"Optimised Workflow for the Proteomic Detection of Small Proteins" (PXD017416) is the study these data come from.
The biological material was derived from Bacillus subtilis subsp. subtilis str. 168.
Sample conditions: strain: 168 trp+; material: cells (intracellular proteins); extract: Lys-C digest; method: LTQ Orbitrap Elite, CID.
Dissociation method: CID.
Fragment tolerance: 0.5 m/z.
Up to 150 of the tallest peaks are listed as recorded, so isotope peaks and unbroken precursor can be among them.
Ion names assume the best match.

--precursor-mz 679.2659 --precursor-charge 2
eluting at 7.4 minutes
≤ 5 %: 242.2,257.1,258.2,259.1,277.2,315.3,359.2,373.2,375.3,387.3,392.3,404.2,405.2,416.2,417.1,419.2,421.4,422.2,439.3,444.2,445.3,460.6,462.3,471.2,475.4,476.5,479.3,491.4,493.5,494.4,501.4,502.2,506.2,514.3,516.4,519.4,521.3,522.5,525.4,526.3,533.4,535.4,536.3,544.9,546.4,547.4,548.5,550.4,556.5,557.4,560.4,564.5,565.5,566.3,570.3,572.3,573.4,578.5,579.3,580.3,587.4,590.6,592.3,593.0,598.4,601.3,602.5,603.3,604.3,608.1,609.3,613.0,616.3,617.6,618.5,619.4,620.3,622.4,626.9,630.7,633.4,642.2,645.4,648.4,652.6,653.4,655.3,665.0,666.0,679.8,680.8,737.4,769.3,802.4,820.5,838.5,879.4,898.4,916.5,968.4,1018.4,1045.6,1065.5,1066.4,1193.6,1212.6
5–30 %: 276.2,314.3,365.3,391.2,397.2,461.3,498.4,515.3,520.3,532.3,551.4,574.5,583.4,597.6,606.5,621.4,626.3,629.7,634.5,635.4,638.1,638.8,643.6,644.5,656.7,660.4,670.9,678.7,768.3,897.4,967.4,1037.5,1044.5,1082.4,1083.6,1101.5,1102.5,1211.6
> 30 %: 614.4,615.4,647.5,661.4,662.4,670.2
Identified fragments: p-H2O++ at 670.2, y9 at 1101.5, y5 at 621.4, b10 at 1082.4, y7 at 897.4, y9 13C at 1102.5, y6 at 768.3, b5 at 461.3, b10 13C at 1083.6, y3 at 391.2, y8 at 1044.5, y2 at 276.2, b4 at 314.3, y4 at 520.3, b9 at 967.4, y2-H2O at 258.2, y7 13C at 898.4, b6-H2O at 572.3, b5 13C at 462.3, y5 13C at 622.4, b3 at 257.1, y5-H2O at 603.3, y4-H2O at 502.2, b5-NH3 at 444.2, y3 13C at 392.3, b10-NH3 at 1065.5, y3-H2O at 373.2, b11-H2O at 1193.6, y7-H2O at 879.4, y6 13C at 769.3, y8 13C at 1045.6, b9 13C at 968.4, b10-NH3 13C at 1066.4
Hits:
- AGQGM(ox)EM(ox)TEDEK	confident
PTMs: oxidation on M5 and oxidation on M7
Calculated mass: 1356.5173 Da
Precursor mass error: -0.1 ppm
Matched intensity: 25%
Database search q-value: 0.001
Taxon: Bacillus subtilis